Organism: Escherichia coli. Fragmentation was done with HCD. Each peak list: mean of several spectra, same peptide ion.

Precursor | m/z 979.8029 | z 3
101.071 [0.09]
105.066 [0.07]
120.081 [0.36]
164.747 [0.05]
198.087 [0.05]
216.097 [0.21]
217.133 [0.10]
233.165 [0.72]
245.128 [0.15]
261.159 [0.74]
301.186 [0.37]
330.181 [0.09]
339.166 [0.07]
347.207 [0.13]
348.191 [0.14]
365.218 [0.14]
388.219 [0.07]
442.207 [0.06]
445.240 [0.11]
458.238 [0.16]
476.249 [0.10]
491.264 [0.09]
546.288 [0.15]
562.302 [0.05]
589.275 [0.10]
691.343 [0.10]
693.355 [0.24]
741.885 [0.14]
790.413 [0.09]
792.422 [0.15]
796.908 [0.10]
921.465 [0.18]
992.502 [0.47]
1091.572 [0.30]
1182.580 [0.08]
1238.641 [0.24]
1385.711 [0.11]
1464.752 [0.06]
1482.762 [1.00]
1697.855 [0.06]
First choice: GKDLGAWGDQDLVEYIDVGATYYFNK (60%)
Peak assignments: 261.159 y2; 589.275 y10++; 442.207 b9-NH3++; 101.071 immonium Q; 120.081 immonium F